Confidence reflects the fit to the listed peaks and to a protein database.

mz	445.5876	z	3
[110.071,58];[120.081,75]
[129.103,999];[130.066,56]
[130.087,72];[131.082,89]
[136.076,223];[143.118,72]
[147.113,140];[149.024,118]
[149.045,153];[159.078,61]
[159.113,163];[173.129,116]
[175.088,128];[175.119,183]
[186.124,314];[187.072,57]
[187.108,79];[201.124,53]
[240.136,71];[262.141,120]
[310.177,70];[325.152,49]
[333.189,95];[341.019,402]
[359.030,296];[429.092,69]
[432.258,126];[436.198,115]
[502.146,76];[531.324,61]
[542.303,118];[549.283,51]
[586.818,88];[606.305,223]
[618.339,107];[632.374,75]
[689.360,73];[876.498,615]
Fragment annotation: y1+ +R = 175.119 | y3+ +AS = 333.189 | y4+ +V = 432.258 | y5+ +V = 531.324 | y6+ +T = 632.374 | y8+ +PF = 876.498 | y12++ = 618.339 | b2+ +VS = 187.108 | a2+ = 159.113 | F immonium = 120.081
Putative IDs:
- VSSGKPFTVVASR (0.99)
PTMs: none
Molecular formula: C59H99N17O18
Mass error: +4.2 ppm
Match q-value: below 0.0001
Order not shown by the fragments: S3-K5, P6-F7, A11-S12

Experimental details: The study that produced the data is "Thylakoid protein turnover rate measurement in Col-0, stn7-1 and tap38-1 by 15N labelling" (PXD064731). Source organism: Arabidopsis thaliana. Sample conditions: strain: Col-0; genotype: wild type; treatment: 15N metabolic labelling. Proteins were proteolysed with trypsin. The instrument in this experiment was Orbitrap Exploris 240; ions were fragmented by HCD.